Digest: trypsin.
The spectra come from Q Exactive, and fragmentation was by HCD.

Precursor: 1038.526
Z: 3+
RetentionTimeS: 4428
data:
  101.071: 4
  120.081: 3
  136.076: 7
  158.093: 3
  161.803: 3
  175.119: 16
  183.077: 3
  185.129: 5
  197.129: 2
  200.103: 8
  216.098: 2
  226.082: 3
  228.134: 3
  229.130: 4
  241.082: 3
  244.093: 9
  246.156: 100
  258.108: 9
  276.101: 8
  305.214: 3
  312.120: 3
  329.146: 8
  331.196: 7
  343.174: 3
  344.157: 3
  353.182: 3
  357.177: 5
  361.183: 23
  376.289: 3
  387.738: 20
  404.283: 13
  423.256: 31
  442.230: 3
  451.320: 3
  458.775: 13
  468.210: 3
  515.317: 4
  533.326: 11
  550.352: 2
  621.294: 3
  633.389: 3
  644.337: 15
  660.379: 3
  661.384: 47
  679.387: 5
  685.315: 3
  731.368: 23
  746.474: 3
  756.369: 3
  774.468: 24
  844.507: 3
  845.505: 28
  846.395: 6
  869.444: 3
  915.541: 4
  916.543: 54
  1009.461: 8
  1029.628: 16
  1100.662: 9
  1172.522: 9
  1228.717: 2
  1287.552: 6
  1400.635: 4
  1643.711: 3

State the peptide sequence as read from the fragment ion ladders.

The precursor m/z of 1038.526 at charge 3+ translates to a neutral mass of 3112.556 Da.

y fragments, read from the C-terminus, starting with one water and one proton (19.018):
y1 175.119: +156.101 = R
y2 246.156: +71.037 = A
y3 361.183: +115.027 = perhaps D
y? 644.337: +283.154 = an unread stretch
y? 731.368: +87.031 = S
y? 846.395: +115.027 = D
y? 1009.461: +163.066 = Y
y? 1172.522: +163.061 = Y
y? 1287.552: +115.030 = D
y? 1400.635: +113.083 = L/I
y? 1643.711: +243.076 = possibly D + Q, or E + N (order not shown)
What is left from the last y ion to MH+: 1469.85 = an unread stretch

With a proton (1.007) as the starting point, the b ladder from the N-terminus reads:
b1 404.283: +403.276 = V with the terminal +304.21
b2 533.326: +129.043 = E
b3 661.384: +128.058 = Q
b4 774.468: +113.084 = L/I
b5 845.505: +71.037 = A
b6 916.543: +71.038 = A
b7 1029.628: +113.085 = L/I
b8 1100.662: +71.034 = A
b9 1228.717: +128.055 = Q

b 1228.717 plus y 1643.711 differs from the neutral mass plus two protons by 242.14 = possibly E + L/I (order not shown)

Result: [TMTpro]-VEQLAALAQ[242.14 Da][243.076 Da]LDYYDS[283.154 Da][115.027 Da]AR, incomplete where a mass is shown. Mass does not tell L from I, so L stands for either.

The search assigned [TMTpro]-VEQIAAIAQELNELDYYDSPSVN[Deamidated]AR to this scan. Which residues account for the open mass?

EL accounts for the 242.14 gap (calc. 242.127).
NE accounts for the 243.076 gap (calc. 243.086).
PSV accounts for the 283.154 gap (calc. 283.153).
N[Deamidated] accounts for the 115.027 gap (calc. 115.027).
Whole peptide: calculated 3112.553 Da, measured 3112.556.

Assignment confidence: 0.99
Fragment ions: imm Q = 101.071; imm Y = 136.076; y1-NH3 = 158.093; y1 = 175.119; internal-IA = 185.129; internal-AQ = 200.103; internal-NE-CO = 216.098; internal-NE-H2O = 226.082; internal-LN = 228.134; y2-NH3 = 229.130; internal-NE = 244.093; y2 = 246.156; internal-EQ = 258.108; whole tag = 305.214; internal-AQE = 329.146; y3-H2O = 343.174; y3-NH3 = 344.157; internal-ELN = 357.177; y3 = 361.183; a1 = 376.289; b1 = 404.283; internal-EQIA = 442.230; b2-H2O = 515.317; b2 = 533.326; a3 = 633.389; y6 = 644.337; b3 = 661.384; y7 = 731.368; a4 = 746.474; b4 = 774.468; b5 = 845.505; y8 = 846.395; b6 = 916.543; y9 = 1009.461; b7 = 1029.628; b8 = 1100.662; y10 = 1172.522; b9 = 1228.717; y11 = 1287.552; y12 = 1400.635; y14 = 1643.711